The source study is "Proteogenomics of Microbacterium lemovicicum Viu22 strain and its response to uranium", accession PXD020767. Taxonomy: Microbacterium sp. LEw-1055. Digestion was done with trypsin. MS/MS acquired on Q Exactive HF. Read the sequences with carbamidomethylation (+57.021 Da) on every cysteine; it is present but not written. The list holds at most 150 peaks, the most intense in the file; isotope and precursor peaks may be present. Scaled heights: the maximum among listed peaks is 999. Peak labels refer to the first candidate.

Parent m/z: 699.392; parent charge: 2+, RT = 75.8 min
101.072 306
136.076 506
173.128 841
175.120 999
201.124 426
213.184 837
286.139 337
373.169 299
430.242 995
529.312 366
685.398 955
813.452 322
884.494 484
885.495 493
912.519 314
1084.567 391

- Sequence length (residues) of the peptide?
  Number of residues: 14.

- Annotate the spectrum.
    175.120 y1
  430.242 y4
  685.398 y7
  173.128 a2
  201.124 b2
  1084.567 y11
  529.312 y5
  286.139 internal IGD
  813.452 y8
  912.519 y9
  101.072 imm Q
  373.169 internal SIGD

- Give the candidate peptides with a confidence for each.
  LSIGDVQGVVPASR [99%]